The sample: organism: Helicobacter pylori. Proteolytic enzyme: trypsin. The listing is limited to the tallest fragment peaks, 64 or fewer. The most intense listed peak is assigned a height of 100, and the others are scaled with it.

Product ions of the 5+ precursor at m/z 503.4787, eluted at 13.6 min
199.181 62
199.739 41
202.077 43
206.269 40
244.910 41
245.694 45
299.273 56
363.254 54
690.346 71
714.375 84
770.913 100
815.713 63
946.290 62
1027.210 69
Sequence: LNYVEAVALISAHIMEEARAGKK - 60%
Measured neutral mass: 2512.357 Da
Annotation:
  714.375 y13++
  770.913 y14++
  690.346 b6